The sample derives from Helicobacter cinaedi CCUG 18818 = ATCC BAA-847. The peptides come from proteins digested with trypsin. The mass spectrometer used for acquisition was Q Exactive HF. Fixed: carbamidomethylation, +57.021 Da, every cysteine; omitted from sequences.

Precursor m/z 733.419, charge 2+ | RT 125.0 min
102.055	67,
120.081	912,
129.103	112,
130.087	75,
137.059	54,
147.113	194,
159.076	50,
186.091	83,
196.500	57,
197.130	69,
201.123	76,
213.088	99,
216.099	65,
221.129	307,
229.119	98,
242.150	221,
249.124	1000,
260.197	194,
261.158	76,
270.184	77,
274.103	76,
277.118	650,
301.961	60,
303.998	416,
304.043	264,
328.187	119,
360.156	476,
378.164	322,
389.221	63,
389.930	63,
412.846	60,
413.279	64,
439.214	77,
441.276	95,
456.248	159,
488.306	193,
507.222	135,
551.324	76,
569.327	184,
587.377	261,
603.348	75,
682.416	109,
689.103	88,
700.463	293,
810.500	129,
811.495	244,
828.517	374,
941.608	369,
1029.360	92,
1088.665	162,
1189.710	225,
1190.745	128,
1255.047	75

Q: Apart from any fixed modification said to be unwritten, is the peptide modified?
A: Nope.

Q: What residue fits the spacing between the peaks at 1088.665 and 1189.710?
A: Spacing 101.045 -> threonine (T), residue mass 101.048.

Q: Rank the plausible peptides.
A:
1) FETFIQIVDILK [99%]

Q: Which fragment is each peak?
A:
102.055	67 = Imm-E,
120.081	912 = Imm-F,
129.103	112 = y1-H2O,
130.087	75 = y1-NH3,
137.059	54 = unknown,
147.113	194 = y1,
159.076	50 = unknown,
186.091	83 = unknown,
196.500	57 = unknown,
197.130	69 = unknown,
201.123	76 = internal-DI-CO,
213.088	99 = unknown,
216.099	65 = unknown,
221.129	307 = unknown,
229.119	98 = internal-DI,
242.150	221 = internal-IQ,
249.124	1000 = a2,
260.197	194 = y2,
261.158	76 = internal-FI,
270.184	77 = unknown,
274.103	76 = unknown,
277.118	650 = b2,
301.961	60 = unknown,
303.998	416 = unknown,
304.043	264 = unknown,
328.187	119 = internal-IVD,
360.156	476 = b3-H2O,
378.164	322 = b3,
389.221	63 = internal-FIQ,
389.930	63 = unknown,
412.846	60 = unknown,
413.279	64 = unknown,
439.214	77 = unknown,
441.276	95 = unknown,
456.248	159 = internal-QIVD,
488.306	193 = y4,
507.222	135 = b4-H2O,
551.324	76 = unknown,
569.327	184 = unknown,
587.377	261 = y5,
603.348	75 = unknown,
682.416	109 = unknown,
689.103	88 = unknown,
700.463	293 = y6,
810.500	129 = y7-H2O,
811.495	244 = y7-NH3,
828.517	374 = y7,
941.608	369 = y8,
1029.360	92 = unknown,
1088.665	162 = y9,
1189.710	225 = y10,
1190.745	128 = unknown,
1255.047	75 = unknown

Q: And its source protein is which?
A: Biopolymer transport protein ExbD (expD, A0AAI8QGK3), residues 101 to 112.